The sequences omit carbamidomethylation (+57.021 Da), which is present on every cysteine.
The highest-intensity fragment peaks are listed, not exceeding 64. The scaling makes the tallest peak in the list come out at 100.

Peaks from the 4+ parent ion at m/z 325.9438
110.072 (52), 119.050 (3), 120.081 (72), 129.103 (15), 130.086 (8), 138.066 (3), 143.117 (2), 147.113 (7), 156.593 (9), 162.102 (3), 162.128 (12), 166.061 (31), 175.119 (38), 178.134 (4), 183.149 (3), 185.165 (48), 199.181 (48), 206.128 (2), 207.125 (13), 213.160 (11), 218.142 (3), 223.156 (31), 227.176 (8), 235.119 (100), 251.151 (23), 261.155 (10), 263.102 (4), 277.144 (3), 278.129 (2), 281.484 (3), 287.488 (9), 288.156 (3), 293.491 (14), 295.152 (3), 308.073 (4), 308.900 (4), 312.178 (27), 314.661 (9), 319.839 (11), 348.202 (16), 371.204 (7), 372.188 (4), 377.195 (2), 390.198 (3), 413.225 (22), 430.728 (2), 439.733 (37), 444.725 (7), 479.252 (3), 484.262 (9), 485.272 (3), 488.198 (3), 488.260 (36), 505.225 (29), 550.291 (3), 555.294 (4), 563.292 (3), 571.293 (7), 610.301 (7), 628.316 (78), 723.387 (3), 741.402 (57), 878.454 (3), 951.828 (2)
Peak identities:
110.072	imm H
156.593	y2^2+
175.119	y1
185.165	a2
199.181	IL-CO internal
207.125	PH-CO internal
213.160	b2
223.156	HI-CO internal
227.176	IL internal
235.119	PH internal
251.151	HI internal
277.144	y5-H2O^2+
293.491	y8^3+
295.152	y2-NH3
312.178	y2
314.661	y6^2+
348.202	LPH internal
371.204	y7^2+
413.225	y3
430.728	y8-H2O^2+
439.733	y8^2+
479.252	y9-H2O^2+
484.262	y4
488.260	y9^2+
563.292	PHIGSA internal
571.293	y5
610.301	y6-H2O
628.316	y6
723.387	y7-H2O
741.402	y7
878.454	y8
Best candidate: VILPHIGSATHR
Reliability: 0.99
Lower-ranked matches: none
Calculated mass: 1299.7412 Da; Error: +3.8 ppm; Explained intensity: 73%; Cleavages seen: 10 of 11; Source protein: Glyoxylate reductase/hydroxypyruvate reductase (GRHPR, Q9UBQ7); Protein positions: 289-300; Observed mass: 1299.746 Da

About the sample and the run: The origin of the sample is Homo sapiens. Sample conditions: method: Q Exactive, LC-MS/MS. Which fragmentation method? HCD.